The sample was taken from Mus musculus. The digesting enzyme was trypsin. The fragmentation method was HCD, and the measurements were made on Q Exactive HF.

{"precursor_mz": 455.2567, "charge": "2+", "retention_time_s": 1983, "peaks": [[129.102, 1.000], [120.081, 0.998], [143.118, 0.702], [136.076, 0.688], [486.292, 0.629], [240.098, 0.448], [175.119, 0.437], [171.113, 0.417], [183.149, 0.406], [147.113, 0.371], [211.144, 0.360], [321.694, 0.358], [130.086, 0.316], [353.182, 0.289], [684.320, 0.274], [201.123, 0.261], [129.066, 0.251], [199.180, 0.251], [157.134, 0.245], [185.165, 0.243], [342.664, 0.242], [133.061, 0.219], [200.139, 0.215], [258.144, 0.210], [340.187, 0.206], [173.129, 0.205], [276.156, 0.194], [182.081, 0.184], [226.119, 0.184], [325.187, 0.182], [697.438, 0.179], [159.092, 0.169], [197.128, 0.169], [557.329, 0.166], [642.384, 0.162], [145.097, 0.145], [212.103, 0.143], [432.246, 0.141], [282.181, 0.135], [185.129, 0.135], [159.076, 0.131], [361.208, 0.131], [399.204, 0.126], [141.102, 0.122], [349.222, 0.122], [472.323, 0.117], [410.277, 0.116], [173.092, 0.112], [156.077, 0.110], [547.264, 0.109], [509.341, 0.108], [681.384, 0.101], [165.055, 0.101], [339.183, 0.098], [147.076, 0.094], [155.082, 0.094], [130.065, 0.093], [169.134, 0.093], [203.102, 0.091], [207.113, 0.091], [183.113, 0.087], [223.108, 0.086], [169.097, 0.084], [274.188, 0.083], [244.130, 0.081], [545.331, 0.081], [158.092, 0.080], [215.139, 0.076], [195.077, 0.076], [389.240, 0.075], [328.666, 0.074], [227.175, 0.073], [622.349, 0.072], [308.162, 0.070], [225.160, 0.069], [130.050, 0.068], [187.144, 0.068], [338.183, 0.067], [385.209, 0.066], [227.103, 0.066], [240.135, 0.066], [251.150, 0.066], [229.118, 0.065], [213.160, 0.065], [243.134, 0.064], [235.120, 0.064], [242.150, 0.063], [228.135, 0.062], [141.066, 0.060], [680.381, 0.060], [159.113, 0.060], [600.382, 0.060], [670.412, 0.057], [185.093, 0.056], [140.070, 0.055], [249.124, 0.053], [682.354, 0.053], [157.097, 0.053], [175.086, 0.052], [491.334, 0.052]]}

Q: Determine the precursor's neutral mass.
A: 908.499 Da, which is the difference m/z − 1.00728 multiplied by 2.

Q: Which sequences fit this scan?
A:
* [-17.0265]-QQLAPLEK (very strong, 99%)

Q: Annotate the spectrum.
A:
129.102  y1-H2O
486.292  y4
240.098  b2
147.113  y1
130.086  y1-NH3
353.182  b3
258.144  y2-H2O
276.156  y2
325.187  a3
557.329  y5
212.103  a2
389.240  y3
670.412  y6

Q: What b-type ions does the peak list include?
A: b2 and b3.